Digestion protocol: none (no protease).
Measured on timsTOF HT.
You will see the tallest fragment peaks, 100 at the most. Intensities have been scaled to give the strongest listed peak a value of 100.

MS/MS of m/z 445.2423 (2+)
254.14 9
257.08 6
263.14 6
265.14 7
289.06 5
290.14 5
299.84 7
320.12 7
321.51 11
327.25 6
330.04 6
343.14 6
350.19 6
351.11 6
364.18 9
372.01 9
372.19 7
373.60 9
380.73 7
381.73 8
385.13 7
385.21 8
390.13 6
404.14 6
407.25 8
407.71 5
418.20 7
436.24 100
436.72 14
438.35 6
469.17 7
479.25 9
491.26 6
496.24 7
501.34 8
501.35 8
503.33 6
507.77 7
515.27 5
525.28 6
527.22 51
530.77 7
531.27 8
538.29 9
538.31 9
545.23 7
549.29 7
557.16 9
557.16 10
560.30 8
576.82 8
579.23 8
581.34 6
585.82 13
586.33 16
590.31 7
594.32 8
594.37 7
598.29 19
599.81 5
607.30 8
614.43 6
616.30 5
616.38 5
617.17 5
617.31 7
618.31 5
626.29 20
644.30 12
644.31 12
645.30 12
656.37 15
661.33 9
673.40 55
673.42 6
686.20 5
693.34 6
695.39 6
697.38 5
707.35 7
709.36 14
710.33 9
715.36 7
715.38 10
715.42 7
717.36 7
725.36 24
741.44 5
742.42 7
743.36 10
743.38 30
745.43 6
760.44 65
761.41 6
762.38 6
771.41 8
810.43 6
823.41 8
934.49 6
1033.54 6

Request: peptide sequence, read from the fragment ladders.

A precursor at m/z 445.2423 with charge 2+ means a neutral mass of 888.470 Da.

Take water plus a proton (19.018) as the start and read the y series from the C-terminus:
y? 501.35: +482.33 = unidentified residues
y? 616.38: +115.03 = D
y? 673.40: +57.02 = G
y? 760.44: +87.04 = S
Final y -> MH+: 129.04 = E

From a start of one proton (1.007), the b ions read from the N-terminal end:
b? 545.23: +544.22 = unidentified residues
b? 644.30: +99.07 = V
b? 743.38: +99.08 = V
Gap between the last b ion and the whole peptide (MH+, less water): 128.09 = K

Between the cleavages of b 545.23 and y 501.35, by the precursor mass: 156.10 = R

The peptide matched here is ESGDRVVK; its mass is calculated as 888.466 Da.

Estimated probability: 0.99
Peak labels: 436.24 (precursor-H2O^2); 760.44 (y7); 673.40 (y6); 527.22 (b5-H2O); 743.38 (b7); 725.36 (b7-H2O); 626.29 (b6-H2O); 656.37 (y6-NH3); 436.72 (precursor-NH3^2); 644.30 (b6); 715.38 (a7); 501.35 (y4); 372.19 (b7^2); 742.42 (y7-H2O); 545.23 (b5); 616.38 (y5)